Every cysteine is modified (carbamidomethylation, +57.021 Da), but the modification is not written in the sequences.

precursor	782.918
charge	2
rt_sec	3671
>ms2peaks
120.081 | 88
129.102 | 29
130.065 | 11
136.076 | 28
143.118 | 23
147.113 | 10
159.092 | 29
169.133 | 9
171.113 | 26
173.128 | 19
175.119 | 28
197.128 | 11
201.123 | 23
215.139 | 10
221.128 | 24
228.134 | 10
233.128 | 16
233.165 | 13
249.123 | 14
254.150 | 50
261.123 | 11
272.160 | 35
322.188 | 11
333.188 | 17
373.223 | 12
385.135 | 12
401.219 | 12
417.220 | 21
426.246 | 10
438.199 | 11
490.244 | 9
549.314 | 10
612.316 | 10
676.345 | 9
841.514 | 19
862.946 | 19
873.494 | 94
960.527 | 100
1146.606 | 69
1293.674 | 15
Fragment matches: 175.12 (y1 +R), 322.19 (y2 +F), 549.31 (y4 +NI), 873.49 (y7 +PNI), 960.53 (y8 +S), 1146.61 (y9 +W), 1293.67 (y10 +F), 171.11 (b2 +GL), 272.16 (b3 +T), 254.15 (b3-18), 401.22 (b4-18), 143.12 (a2), 197.13 (internal LT-18), 215.14 (internal LT), 221.13 (internal TF-28), 228.13 (internal NI), 249.12 (internal TF), 120.08 (immonium F), 159.09 (immonium W)
Possible peptides:
1) GLTFWSPNINIFR - high, 99%
Formula: C75H109N19O18
Monoisotopic mass: 1563.8198 Da
Share of listed intensity explained: 67%
Protein match: Beta-xylosidase BxlB (bxlB, L7VH08)
Position in protein: 112-124
Observed mass: 1563.821 Da
Order not fixed by the main ion series: G1-L2, P7-I9, N10-I11

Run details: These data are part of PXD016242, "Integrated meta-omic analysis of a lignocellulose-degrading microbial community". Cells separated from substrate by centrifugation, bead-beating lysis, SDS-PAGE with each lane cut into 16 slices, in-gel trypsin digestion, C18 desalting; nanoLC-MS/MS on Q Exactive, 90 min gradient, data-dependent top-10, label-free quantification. The sample: organism: SEM1b microbial consortium (Ruminiclostridium thermocellum, Coprothermobacter proteolyticus, Methanothermobacter thermautotrophicus and others); material: cells from culture; medium: spruce cellulose medium; time: 23 h. Protease: trypsin. Which instrument and fragmentation? Q Exactive and HCD.